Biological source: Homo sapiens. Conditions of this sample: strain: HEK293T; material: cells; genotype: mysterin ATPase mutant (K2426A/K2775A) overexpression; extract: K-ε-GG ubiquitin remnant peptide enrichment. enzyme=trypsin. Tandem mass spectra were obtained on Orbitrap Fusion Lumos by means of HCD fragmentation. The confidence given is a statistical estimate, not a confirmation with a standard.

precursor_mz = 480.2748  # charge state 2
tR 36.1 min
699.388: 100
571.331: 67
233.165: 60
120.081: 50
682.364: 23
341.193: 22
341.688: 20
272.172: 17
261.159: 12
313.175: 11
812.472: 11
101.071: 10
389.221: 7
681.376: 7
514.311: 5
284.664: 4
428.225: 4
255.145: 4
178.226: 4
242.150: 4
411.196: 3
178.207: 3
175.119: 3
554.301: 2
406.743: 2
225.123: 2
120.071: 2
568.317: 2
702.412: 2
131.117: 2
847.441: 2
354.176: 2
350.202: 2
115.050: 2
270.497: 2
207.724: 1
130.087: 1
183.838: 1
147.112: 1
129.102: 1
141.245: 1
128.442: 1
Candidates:
  FLQGK(gg)PR (confidence 0.99)
Precursor error: +0.2 ppm
Cleavages seen: 6 of 6
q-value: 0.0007
Organism: Homo sapiens
Neutral mass: 958.535 Da
Order not fixed by the main ion series: none
What each peak is: {"175.119": "y1+", "272.172": "y2+", "514.311": "y3+", "571.331": "y4+", "699.388": "y5+", "350.202": "y5++", "812.472": "y6+", "406.743": "y6++", "261.159": "b2+", "389.221": "b3+", "255.145": "y2-NH3+", "554.301": "y4-NH3+", "682.364": "y5-NH3+", "341.688": "y5-NH3++", "428.225": "b4-H2O+", "233.165": "a2+", "242.150": "int(LQ)", "101.071": "imm(Q)", "120.081": "imm(F)"}